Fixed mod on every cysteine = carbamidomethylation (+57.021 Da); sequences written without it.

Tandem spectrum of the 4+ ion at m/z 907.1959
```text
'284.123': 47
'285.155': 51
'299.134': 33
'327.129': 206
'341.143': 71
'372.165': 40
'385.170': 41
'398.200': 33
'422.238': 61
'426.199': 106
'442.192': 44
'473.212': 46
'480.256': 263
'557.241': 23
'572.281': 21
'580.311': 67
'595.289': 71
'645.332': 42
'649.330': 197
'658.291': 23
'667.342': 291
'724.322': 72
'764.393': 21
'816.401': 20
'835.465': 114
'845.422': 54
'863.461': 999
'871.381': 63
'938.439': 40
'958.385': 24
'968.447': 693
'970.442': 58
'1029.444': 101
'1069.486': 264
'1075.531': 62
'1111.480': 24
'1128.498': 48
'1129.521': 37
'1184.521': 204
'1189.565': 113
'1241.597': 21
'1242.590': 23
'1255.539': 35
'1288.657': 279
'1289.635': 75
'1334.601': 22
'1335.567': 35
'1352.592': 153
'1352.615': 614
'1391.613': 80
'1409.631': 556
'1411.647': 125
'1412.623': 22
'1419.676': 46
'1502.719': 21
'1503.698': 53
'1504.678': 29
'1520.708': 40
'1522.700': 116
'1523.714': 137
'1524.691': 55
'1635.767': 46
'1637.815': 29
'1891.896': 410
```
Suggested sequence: PPAGVSASPVPDNVMTWNAVIIGPADTPFEDGTFR (prob. 0.99)
Matched intensity: 85%
Backbone bonds with an ion: 21 of 34
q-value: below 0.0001
From protein: Ubiquitin-conjugating enzyme E2 2 (SMACR_04780, A0A8S9A3P0)
Residues: 20-54
Neutral mass: 3624.754 Da
Peak annotations: b10 at 863.461 | y8 at 968.447 | y12 at 1352.615 | y13 at 1409.631 | b19 at 1891.896 | b8 at 667.342 | b14 at 1288.657 | y9 at 1069.486 | y4 at 480.256 | internal-PDN at 327.129 | y10 at 1184.521 | b8-H2O at 649.330 | y28++ at 1523.714 | y14 at 1522.700 | a10 at 835.465 | b13 at 1189.565 | internal-VPDN at 426.199 | y13-H2O at 1391.613 | y6 at 724.322 | internal-GPAD at 341.143 | y5 at 595.289 | b7 at 580.311 | y7 at 871.381 | b12 at 1075.531 | b5 at 422.238 | b16-NH3 at 1503.698 | internal-NAV at 285.155 | internal-PAD at 284.123 | internal-TWNA at 473.212 | b15 at 1419.676 | internal-PADT at 385.170 | internal-WNA at 372.165 | y11 at 1255.539 | y12-NH3 at 1335.567 | y14-H2O at 1504.678 | internal-PDNVM at 557.241 | y12-H2O at 1334.601 | b16-H2O at 1502.719 | b9 at 764.393

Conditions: Species: Sordaria macrospora. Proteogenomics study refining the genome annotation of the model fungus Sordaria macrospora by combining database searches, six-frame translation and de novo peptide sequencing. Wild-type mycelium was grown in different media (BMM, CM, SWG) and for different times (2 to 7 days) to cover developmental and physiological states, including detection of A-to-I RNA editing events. Recorded for this sample: strain: R19027 (wild type); genotype: wild type; genome: PRJNA391581; material: mycelium; time: 7 days; medium: BMM liquid medium; method: trypsin digestion, pH 8. The digesting enzyme was trypsin.